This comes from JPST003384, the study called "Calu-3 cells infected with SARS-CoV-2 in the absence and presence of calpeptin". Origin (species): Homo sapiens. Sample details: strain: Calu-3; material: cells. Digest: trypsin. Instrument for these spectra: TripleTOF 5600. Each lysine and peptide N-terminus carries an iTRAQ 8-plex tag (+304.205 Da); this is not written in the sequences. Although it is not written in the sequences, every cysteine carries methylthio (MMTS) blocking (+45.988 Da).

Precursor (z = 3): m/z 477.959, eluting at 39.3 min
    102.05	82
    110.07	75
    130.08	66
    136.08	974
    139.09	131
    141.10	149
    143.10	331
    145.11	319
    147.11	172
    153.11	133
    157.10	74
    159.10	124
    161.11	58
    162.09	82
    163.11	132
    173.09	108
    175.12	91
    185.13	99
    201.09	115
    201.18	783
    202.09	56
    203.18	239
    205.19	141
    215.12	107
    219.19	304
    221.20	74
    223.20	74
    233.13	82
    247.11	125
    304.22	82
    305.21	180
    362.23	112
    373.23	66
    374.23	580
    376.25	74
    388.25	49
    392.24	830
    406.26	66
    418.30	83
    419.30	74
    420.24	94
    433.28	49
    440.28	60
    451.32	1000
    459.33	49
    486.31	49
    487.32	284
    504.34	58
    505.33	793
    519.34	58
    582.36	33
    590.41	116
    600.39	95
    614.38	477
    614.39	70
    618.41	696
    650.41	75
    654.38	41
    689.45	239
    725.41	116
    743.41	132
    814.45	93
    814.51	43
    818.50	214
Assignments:
y1 +K: 451.32
y2 +Y: 614.38
y3 +E: 743.41
y4 +A: 814.45
b1 +S: 392.24
b2 +I: 505.33
b3 +L: 618.41
b4 +A: 689.45
b5 +E: 818.50
y3-H2O: 725.41
b2-H2O: 487.32
b3-H2O: 600.39
a3: 590.41
int(LA): 185.13
immonium E: 102.05
immonium Y: 136.08
tag ion: 305.21
Call: SILAEYK, 99%
Modifications: only the fixed ones; Theoretical neutral mass: 1430.8594 Da; Matched intensity: 52%; Bonds covered: 6 of 6; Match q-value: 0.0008; Neutral mass: 1430.855 Da